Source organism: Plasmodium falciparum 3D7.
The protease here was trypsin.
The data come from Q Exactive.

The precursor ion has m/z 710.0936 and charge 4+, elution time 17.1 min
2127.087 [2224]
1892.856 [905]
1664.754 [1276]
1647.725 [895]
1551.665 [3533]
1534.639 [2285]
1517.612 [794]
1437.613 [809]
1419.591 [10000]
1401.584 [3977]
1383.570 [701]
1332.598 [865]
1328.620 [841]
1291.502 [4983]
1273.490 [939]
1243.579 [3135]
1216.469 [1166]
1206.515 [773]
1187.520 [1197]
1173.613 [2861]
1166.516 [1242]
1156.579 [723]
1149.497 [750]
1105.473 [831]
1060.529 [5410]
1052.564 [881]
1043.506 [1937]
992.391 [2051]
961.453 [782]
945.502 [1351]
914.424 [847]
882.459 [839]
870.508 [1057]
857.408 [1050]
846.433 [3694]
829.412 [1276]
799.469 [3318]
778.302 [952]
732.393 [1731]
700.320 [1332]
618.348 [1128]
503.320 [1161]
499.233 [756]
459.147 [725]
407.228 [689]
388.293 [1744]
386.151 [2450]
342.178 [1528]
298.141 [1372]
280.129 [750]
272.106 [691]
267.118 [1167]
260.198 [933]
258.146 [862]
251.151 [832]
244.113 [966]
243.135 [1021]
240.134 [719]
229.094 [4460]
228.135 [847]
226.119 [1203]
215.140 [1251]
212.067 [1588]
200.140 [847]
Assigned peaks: y2 = 260.198; y3 = 388.293; y4 = 503.320; y5 = 618.348; y6 = 732.393; y7 = 846.433; y8 = 945.502; y9 = 1060.529; y10 = 1173.613; b2 = 229.094; b3 = 342.178; b10 = 1166.516; b12 = 1437.613; b13 = 1551.665; b14 = 1664.754; b16 = 1892.856; y7-NH3 = 829.412; y9-NH3 = 1043.506; y10-NH3 = 1156.579; b2-NH3 = 212.067; b10-NH3 = 1149.497; b13-NH3 = 1534.639; b14-NH3 = 1647.725; internal NI-CO = 200.140; internal NI = 228.135; internal KE-H2O = 240.134; internal PC(+71.04)-CO = 244.113; internal IH = 251.151; internal KE = 258.146; internal PC(+71.04) = 272.106; internal PC(+71.04)N = 386.151; internal NNDD = 459.147; internal PC(+71.04)NI = 499.233
Hits:
1) NNIHDNKENSPC(+71.04)NIIDVNNDDKLK [0.70]